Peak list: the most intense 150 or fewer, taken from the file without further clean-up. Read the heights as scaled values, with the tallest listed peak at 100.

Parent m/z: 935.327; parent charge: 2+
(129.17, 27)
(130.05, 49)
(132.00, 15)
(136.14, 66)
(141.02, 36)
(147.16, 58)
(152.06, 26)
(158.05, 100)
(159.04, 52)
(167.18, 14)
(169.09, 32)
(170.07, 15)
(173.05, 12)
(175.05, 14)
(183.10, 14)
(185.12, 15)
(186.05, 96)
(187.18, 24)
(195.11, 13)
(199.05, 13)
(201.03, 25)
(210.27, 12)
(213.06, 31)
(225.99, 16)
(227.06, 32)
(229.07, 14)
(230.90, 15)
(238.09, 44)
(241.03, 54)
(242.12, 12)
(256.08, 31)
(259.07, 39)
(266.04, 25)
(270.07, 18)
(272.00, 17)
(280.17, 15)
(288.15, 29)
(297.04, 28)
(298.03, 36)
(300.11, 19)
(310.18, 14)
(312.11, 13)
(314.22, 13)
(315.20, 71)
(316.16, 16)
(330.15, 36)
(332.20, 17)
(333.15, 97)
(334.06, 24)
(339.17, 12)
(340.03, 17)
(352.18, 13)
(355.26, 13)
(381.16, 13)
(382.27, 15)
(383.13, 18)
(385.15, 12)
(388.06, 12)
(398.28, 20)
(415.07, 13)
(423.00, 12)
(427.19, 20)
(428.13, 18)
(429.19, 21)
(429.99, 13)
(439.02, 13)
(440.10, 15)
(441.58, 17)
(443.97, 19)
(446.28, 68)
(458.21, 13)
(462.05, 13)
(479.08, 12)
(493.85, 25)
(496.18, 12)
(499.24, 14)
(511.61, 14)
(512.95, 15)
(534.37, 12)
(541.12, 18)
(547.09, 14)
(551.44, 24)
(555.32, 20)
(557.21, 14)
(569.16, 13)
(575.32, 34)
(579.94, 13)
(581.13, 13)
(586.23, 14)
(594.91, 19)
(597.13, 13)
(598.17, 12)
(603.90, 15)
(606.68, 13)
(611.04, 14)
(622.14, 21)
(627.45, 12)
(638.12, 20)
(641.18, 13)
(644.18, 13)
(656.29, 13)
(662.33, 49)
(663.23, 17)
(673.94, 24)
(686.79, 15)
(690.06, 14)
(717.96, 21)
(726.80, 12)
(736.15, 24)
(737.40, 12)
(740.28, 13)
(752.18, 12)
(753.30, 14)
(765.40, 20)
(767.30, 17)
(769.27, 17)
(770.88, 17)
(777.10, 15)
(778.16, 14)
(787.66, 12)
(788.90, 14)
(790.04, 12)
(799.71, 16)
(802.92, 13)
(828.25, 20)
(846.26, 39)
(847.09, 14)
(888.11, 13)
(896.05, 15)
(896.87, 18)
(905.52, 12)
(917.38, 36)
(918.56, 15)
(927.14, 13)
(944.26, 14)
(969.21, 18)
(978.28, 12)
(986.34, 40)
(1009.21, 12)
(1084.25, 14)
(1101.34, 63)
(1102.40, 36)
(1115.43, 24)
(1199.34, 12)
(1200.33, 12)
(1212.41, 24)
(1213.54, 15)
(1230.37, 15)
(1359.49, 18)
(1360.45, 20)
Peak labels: 147.16 y(1), 333.15 y(2), 446.28 y(3), 575.32 y(4), 662.33 y(5), 186.05 b(2), 130.05 y(1)-NH3, 917.38 y(8)-H3PO4, 169.09 b(2)-NH3, 297.04 b(3)-H2O, 298.03 b(3)-NH3, 427.19 b(4)-NH3, 828.25 b(8)-H3PO4, 158.05 a(2), 315.20 b(3) or y(2)-H2O, 159.04 imm(W), 663.23 y(5) 13C, 918.56 y(8)-H3PO4 13C
Potential peptides:
#1 NAEEEDS[Phospho]AS[Phospho]DSELWK: strong, 95%
Molecular formula: C70H106N18O38P2
Monoisotopic mass: 1868.6391 Da
Backbone bonds with an ion: 6 of 14
Observed mass: 1868.639 Da

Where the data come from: Sample organism: Mus musculus. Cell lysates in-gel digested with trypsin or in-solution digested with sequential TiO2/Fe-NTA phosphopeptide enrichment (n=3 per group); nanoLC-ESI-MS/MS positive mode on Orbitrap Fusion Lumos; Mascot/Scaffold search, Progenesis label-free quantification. Conditions of this sample: material: endothelial cells; extract: phosphopeptide enrichment, TiO2. Note that the instrument was Orbitrap Fusion Lumos. Fragment masses are of low resolution, good to about 0.5 m/z.